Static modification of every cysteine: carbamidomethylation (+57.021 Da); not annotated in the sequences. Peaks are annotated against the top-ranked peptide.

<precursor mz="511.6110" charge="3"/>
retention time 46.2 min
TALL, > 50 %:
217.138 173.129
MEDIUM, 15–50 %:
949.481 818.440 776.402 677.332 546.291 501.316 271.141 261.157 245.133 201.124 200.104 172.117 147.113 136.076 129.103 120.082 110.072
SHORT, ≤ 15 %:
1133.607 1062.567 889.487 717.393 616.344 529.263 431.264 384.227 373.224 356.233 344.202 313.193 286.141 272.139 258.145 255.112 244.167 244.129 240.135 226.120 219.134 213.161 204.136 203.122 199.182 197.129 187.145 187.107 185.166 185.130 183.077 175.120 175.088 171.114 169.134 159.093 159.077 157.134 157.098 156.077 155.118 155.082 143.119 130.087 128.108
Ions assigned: 147.113 y1+ +K; 244.167 y2+ +P; 501.316 y4+ +TR; 616.344 y5+ +D; 717.393 y6+ +T; 818.440 y7+ +T; 949.481 y8+ +M; 1062.567 y9+ +I; 1133.607 y10+ +A; 201.124 b2+ +SI; 129.103 y1-H2O+; 130.087 y1-NH3+; 173.129 a2+; 271.141 int(AQA); 384.227 int(IAQA)
Matches: {"SIAQAIMTTDTRPK": "99%"}
Modified residues: none; Cleavages seen: 10 of 13; Protein match: Arginine biosynthesis bifunctional protein ArgJ (argJ, Q1PZS8); Residues: 155-168; Organism: Kuenenia stuttgartiensis; Residues the ladder does not order: S1-I2, A3-Q4, T11-R12

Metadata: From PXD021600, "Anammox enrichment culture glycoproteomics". Species listed for the study: Candidatus Kuenenia stuttgartensis and Candidatus Brocadia sapporoensis. Recorded for this sample: material: enrichment culture biomass. Enzyme used for proteolysis: trypsin. Spectra were acquired by HCD fragmentation; the instrument was Q Exactive.